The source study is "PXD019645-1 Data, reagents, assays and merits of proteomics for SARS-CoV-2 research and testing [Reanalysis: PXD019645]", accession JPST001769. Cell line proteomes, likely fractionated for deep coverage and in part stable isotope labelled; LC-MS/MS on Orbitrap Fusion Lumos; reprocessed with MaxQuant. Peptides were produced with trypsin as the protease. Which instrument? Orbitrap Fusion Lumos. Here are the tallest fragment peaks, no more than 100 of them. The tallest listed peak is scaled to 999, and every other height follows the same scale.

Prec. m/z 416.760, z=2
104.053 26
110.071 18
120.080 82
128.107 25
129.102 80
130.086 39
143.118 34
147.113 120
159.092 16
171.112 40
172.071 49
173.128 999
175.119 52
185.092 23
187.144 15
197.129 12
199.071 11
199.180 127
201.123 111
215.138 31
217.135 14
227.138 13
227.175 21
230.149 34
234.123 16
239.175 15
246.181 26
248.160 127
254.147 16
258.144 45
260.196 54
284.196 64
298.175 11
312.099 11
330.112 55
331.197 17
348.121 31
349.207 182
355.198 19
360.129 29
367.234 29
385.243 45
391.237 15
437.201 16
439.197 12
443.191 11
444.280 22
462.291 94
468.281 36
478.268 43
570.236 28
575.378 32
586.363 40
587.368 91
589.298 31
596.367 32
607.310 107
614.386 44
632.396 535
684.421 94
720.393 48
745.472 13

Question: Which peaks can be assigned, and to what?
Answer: 129.10 y(1)-H2O; 130.09 y(1)-NH3; 143.12 int LG-CO; 147.11 y(1); 171.11 int LG; 173.13 a(2); 187.14 int LT-CO; 197.13 int LT-H2O; 199.18 int LL-CO; 201.12 b(2); 215.14 int LT; 227.18 int LL; 230.15 a(3); 248.16 y(2); 258.14 b(3); 284.20 int LGL; 331.20 y(3)-H2O; 349.21 y(3); 385.24 int GLLT; 444.28 y(4)-H2O; 462.29 y(4); 575.38 y(5); 614.39 y(6)-H2O; 632.40 y(6)

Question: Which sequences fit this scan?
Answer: SLGLLTTK (confident)

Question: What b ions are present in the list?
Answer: b2 and b3.